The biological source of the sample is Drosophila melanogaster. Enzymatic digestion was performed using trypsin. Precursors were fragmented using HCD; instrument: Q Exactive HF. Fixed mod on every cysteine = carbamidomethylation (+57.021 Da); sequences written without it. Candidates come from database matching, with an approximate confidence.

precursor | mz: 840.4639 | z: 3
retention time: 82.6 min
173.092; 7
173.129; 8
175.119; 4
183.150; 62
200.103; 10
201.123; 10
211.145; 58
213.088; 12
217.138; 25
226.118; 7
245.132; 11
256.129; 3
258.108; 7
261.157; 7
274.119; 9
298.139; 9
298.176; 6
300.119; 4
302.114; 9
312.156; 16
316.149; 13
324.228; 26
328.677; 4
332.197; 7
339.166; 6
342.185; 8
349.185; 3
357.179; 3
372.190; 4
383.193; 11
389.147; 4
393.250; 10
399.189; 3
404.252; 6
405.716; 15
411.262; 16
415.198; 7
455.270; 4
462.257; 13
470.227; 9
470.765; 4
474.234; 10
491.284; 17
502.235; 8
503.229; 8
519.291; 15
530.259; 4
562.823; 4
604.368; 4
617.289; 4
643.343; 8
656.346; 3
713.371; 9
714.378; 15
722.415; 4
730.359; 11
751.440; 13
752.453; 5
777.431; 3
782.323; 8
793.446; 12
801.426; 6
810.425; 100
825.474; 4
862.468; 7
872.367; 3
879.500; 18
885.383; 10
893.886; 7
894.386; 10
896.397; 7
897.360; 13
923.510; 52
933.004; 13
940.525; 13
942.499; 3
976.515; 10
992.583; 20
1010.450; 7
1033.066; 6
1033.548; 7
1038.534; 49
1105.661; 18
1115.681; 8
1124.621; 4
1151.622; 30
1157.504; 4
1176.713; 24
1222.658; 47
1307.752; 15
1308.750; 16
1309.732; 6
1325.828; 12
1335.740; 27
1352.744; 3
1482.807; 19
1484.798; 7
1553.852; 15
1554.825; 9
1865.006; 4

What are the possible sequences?
LMPLLSPDVAFLAIDLPGHGLSSR - 0.99

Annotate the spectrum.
[(175.119, "y1"), (217.138, "a2"), (245.132, "b2"), (298.176, "LSP internal"), (300.119, "SPD internal"), (312.156, "PDV internal"), (324.228, "PLL internal"), (328.677, "y6^2"), (332.197, "AFL internal"), (342.185, "b3"), (349.185, "y3"), (383.193, "PDVA internal"), (399.189, "SPDV internal"), (405.716, "y8^2"), (411.262, "PLLS internal"), (455.270, "b4"), (462.257, "y9^2"), (519.291, "y5"), (530.259, "PDVAF internal"), (643.343, "PDVAFL internal"), (656.346, "y6"), (713.371, "y7"), (777.431, "y15^2"), (810.425, "y8"), (923.510, "y9"), (933.004, "y18^2"), (976.515, "y19^2"), (1033.066, "y20^2"), (1038.534, "y10"), (1151.622, "y11"), (1222.658, "y12"), (1335.740, "y13"), (1482.807, "y14"), (1553.852, "y15"), (1865.006, "y18")]

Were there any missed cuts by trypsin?
Zero.